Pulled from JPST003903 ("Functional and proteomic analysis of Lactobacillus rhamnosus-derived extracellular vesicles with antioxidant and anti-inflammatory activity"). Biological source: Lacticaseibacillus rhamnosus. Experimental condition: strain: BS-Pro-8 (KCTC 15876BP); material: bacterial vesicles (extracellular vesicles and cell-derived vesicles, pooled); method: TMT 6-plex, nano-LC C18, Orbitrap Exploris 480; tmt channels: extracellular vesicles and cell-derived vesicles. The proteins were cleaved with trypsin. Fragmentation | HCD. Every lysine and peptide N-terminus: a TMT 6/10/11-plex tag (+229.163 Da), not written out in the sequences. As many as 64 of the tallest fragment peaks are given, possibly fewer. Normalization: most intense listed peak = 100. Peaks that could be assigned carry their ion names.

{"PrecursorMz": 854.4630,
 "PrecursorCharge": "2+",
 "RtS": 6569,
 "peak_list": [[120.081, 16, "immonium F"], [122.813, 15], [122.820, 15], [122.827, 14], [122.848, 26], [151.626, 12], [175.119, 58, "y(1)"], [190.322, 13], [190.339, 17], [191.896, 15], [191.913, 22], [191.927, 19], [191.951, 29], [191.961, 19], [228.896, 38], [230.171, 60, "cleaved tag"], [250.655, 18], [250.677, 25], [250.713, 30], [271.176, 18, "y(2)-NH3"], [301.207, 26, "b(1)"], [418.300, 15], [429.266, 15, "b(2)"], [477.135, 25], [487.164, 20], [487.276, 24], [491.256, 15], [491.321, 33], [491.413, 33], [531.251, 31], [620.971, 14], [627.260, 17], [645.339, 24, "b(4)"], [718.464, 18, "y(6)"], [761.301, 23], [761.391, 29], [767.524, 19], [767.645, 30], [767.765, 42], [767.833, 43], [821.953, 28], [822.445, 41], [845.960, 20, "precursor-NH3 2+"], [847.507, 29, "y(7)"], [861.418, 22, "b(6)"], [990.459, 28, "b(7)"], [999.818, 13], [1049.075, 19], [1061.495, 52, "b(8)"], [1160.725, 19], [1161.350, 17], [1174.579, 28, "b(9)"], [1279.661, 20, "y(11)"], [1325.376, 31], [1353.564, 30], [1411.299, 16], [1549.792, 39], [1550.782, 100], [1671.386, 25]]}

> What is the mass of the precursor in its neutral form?
1706.911 Da. Working: subtract the proton mass 1.00728 from the m/z, then multiply by 2.

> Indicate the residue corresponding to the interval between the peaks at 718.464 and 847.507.
Difference 129.043, in line with glutamate (E) (residue mass 129.043).

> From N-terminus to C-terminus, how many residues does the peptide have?
13 residues.

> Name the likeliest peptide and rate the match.
AQSETDEAIFVIR
Estimated confidence: very strong

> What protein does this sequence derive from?
ATP-dependent DNA helicase (BWR10_04920, A0AAX0K2H8), residues 326 to 338 (shared; other genes: 1).

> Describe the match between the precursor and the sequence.
A theoretical m/z of 854.4594 puts the error at +4.2 ppm.